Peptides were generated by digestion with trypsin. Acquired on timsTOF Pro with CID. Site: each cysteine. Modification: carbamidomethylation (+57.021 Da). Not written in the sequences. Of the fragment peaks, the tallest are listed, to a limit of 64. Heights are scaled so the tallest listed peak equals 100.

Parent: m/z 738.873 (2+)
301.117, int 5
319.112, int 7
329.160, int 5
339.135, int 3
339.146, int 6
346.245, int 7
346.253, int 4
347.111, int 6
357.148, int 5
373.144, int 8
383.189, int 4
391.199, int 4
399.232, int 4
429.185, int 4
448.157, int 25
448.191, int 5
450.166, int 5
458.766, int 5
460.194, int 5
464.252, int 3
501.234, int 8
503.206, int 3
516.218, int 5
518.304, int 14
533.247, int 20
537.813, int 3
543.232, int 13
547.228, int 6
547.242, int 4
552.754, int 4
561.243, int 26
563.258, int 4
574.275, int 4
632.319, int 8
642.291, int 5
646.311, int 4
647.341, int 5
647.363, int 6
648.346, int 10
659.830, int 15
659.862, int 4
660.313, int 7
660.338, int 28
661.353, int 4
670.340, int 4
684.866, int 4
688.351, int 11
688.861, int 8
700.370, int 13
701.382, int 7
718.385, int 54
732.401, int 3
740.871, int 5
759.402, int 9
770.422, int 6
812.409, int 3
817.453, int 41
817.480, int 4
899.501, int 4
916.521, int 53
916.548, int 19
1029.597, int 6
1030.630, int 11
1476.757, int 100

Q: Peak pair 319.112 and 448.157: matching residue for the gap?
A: The residue mass of glutamate (E) is 129.043, which matches the gap of 129.045.

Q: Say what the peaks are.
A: 346.245 y3 +KAK, 518.304 y5 +GD, 647.341 y6 +E, 718.385 y7 +A, 817.453 y8 +V, 916.521 y9 +V, 458.766 y9++, 1029.597 y10 +I, 688.351 y13++ +GCE, 319.112 b3 +TGC, 448.157 b4 +E, 561.243 b5 +I, 660.313 b6 +V, 700.370 y7-H2O, 899.501 y9-NH3, 543.232 b5-H2O, 642.291 b6-H2O, 812.409 b8-H2O, 533.247 a5, 632.319 a6, 1476.757 parent, 373.144 int AEGD, 399.232 int VVAE, 460.194 int GCEI

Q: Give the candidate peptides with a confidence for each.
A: TGCEIVVAEGDKAK, probability 99%

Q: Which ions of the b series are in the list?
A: b3, b4, b5 and b6.

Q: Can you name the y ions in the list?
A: y3, y5, y6, y7, y8, y9, y10 and y13.

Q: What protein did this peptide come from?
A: Cell division protein FtsY homolog, chloroplastic (CPFTSY, O80842), residues 218 to 231; the same sequence is also encoded elsewhere (other genes: 1).